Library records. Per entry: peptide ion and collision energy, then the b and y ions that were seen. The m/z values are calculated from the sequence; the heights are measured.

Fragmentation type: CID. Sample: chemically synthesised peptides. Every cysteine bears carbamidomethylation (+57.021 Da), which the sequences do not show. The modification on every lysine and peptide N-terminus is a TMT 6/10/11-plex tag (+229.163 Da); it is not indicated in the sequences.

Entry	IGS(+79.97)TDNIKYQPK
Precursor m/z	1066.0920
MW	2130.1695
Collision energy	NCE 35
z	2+
#mz,Relative intensity,ion
343.254,0.050,b1
376.276,0.190,y1
400.276,0.070,b2
473.328,0.770,y2
601.387,0.140,y3
617.900,0.020,y6 2+
668.322,0.020,b4
674.921,0.330,y7 2+
684.370,0.050,b8 2+
764.450,0.290,y4
783.349,0.420,b5
829.931,0.060,b10 2+
866.458,0.030,y10 2+
878.458,0.170,b11 2+
894.969,0.040,y11 2+
897.392,0.080,b6
1010.476,0.180,b7
1121.708,0.250,y5
1234.792,0.120,y6
1348.835,1.000,y7
1367.734,0.090,b8
1463.862,0.060,y8
1530.797,0.130,b9
1564.910,0.220,y9
1658.855,0.410,b10
1731.908,0.020,y10
1755.908,0.040,b11

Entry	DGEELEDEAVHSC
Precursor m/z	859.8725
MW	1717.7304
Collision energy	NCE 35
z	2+
#mz,Relative intensity,ion
266.081,0.020,y2
345.197,0.120,b1
402.219,0.020,b2
403.139,0.260,y3
502.208,0.040,y4
531.261,0.100,b3
573.245,0.090,y5
594.745,0.020,y10 2+
660.304,0.130,b4
687.778,0.040,y12 2+
702.288,0.150,y6
727.336,0.740,b11 2+
770.852,0.760,b12 2+
773.388,0.170,b5
817.315,0.220,y7
902.430,0.200,b6
946.357,0.040,y8
1017.457,0.410,b7
1059.441,0.060,y9
1146.500,0.170,b8
1188.484,0.040,y10
1217.537,0.450,b9
1316.605,1.000,b10
1317.526,0.430,y11
1374.548,0.080,y12
1453.664,0.040,b11

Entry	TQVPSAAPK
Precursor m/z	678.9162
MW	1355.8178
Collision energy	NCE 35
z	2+
#mz,Relative intensity,ion
331.218,0.060,b1
376.276,0.070,y1
459.276,0.440,b2
473.328,0.610,y2
544.366,0.100,y3
558.345,0.650,b3
615.403,0.100,y4
655.398,0.020,b4
702.435,0.040,y5
742.430,0.030,b5
799.488,1.000,y6
813.467,0.120,b6
884.504,0.250,b7
898.556,0.090,y7
1026.615,0.040,y8

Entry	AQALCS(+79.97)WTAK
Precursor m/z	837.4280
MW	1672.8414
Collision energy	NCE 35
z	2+
#mz,Relative intensity,ion
301.207,0.130,b1
376.276,0.540,y1
429.266,0.600,b2
447.313,0.240,y2
451.223,0.030,y5 2+
500.303,0.340,b3
548.361,0.190,y3
587.780,0.050,y7 2+
613.387,0.590,b4
623.299,0.020,y8 2+
687.328,0.050,y9 2+
734.440,1.000,y4
773.418,1.000,b5
901.438,0.100,y5
940.416,0.020,b6
1061.469,0.080,y6
1126.495,0.020,b7
1174.553,0.070,y7
1227.543,0.050,b8
1245.590,0.090,y8
1298.580,0.110,b9